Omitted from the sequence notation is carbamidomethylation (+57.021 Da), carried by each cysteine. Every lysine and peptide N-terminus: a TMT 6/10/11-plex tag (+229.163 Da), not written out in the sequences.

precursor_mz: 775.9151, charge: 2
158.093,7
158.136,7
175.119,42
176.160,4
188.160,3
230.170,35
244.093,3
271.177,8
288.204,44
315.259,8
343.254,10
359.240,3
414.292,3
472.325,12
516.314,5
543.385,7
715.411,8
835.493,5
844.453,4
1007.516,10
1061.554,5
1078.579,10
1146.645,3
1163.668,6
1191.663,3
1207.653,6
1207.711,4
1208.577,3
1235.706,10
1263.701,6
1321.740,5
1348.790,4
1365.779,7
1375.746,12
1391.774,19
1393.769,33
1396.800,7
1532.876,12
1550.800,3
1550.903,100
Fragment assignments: 158.093 -> y1-17, 175.119 -> y1, 230.170 -> intact tag, 315.259 -> a1, 343.254 -> b1, 414.292 -> b2, 1208.577 -> y10
Candidate: IAMTTCEQIVR
Reliability: 85%
Chemical formula: C62[13C]4H116N17[15N]O20S2 | Calculated monoisotopic mass: 1549.8159 Da | Share of listed intensity explained: 22% | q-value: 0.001 | Organism: Homo sapiens | Neutral mass: 1549.816 Da

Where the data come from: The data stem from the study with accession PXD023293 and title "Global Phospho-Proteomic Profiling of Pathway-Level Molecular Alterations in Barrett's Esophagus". The specimen is from Homo sapiens. Conditions of this sample: material: esophageal biopsy; multiplexed: Barrett's esophagus, paired adjacent normal and non-Barrett's control biopsies. enzyme=trypsin. Note that the instrument was Q Exactive HF-X. Charge deconvolution was applied to those fragments whose charge was readable.